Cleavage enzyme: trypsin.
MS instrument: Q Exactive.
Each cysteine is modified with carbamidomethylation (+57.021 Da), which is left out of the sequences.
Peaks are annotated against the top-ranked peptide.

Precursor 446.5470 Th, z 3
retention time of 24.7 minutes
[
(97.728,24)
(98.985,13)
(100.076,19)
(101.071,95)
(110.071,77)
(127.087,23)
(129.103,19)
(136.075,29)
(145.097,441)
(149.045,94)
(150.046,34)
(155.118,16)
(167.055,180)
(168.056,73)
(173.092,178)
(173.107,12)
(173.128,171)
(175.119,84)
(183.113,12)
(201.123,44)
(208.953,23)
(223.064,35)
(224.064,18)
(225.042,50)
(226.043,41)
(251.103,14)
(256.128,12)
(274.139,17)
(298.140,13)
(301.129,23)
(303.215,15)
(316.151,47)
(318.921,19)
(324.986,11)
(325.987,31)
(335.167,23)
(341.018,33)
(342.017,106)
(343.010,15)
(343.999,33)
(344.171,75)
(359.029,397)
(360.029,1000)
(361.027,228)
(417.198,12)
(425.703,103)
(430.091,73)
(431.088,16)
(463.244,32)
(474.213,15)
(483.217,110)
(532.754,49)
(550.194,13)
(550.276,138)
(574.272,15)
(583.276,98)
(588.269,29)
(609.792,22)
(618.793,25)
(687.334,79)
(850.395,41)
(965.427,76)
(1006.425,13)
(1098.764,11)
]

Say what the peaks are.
{"175.12": "y1", "303.22": "y2", "463.24": "y3", "550.28": "y4", "687.33": "y5", "344.17": "y5^2", "850.40": "y6", "425.70": "y6^2", "965.43": "y7", "483.22": "y7^2", "532.75": "y8^2", "583.28": "y9^2", "618.79": "y10^2", "173.09": "b2", "274.14": "b3", "335.17": "y5-18^2", "474.21": "y7-18^2", "574.27": "y9-18^2", "609.79": "y10-18^2", "256.13": "b3-18", "145.10": "a2", "298.14": "internal TVD-18", "316.15": "internal TVD", "110.07": "imm(H)", "136.08": "imm(Y)"}

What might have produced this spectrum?
#1 TATVDYHSCKR, probability 0.99

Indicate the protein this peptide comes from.
60S ribosomal protein L18a (CHLRE_01g047750v5, A8HN50), residues 131 to 141.

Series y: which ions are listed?
y1, y2, y3, y4, y5, y6, y7, y8, y9 and y10.